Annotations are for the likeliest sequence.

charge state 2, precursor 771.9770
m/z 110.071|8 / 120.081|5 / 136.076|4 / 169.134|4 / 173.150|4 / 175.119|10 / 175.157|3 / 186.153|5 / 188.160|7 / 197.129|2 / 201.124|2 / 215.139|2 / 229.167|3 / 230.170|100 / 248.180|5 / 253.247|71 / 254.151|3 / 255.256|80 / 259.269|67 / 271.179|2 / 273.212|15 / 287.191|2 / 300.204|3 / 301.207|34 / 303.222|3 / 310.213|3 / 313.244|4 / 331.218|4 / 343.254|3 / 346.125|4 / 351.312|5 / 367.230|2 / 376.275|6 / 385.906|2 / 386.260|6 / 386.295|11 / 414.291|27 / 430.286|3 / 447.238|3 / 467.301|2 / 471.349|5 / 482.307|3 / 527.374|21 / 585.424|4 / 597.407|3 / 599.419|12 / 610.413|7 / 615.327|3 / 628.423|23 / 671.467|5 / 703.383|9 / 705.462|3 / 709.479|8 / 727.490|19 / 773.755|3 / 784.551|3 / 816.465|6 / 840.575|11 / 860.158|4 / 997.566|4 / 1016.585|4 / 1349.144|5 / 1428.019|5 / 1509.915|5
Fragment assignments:
cleaved tag 230.170
a1 273.212
b1 301.207
y3 346.125
a2 386.295
b2 414.291
b3 527.374
b7 2+ 599.419
b4-H2O 610.413
b4 628.423
TVLK[+229.1629] internal 671.467
y4 703.383
b9 2+ 705.462
b5-H2O 709.479
b5 727.490
y5 816.465
b6 840.575
y7 1016.585
Match: [+229.1629]-AILTVLK[+229.1629]PDD
Confidence in the match: almost certain, 99%
Explained intensity: 45%
Order not fixed by the main ion series: P8-D9

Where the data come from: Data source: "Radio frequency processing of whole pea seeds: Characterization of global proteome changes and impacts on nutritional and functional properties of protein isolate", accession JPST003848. The sample was taken from Lathyrus oleraceus subsp. oleraceus. Experimental condition: material: seed protein isolate. Protease used: trypsin. Mass spectrometer used: Q Exactive.